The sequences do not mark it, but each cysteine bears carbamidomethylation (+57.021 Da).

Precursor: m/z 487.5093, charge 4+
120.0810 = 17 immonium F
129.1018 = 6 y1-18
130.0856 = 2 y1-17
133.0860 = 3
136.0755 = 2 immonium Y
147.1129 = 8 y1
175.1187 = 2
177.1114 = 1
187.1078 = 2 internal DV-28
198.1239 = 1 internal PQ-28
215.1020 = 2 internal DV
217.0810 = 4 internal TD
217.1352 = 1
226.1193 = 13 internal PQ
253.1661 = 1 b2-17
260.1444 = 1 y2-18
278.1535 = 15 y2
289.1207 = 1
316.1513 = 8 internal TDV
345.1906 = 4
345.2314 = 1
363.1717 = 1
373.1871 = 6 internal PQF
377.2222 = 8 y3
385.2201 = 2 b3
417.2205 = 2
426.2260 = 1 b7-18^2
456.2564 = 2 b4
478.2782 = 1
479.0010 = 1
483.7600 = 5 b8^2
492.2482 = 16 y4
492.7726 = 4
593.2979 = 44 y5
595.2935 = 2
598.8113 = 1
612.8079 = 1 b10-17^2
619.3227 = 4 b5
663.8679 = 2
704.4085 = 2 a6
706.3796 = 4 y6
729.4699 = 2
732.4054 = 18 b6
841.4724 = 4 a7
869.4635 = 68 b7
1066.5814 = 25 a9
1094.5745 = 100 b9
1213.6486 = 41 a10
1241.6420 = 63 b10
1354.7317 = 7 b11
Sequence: IRDAYIHPQFITDVMK
Certainty: almost certain
Molecular formula: C89H139N23O24S
Theoretical neutral mass: 1946.0084 Da
Precursor mass error: -0.2 ppm
Intensity explained: 94%
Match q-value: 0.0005

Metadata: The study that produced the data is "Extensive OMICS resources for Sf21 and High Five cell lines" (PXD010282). The study covers Spodoptera frugiperda and Trichoplusia ni. The sample: strain: High Five; material: cells; extract: tryptic peptides, high pH reversed-phase prefractionated; method: MaxQuant Andromeda peak list, HCD FTMS. Proteolysis: trypsin. Fragment peaks have been charge-reduced to 1+ wherever their charge could be determined.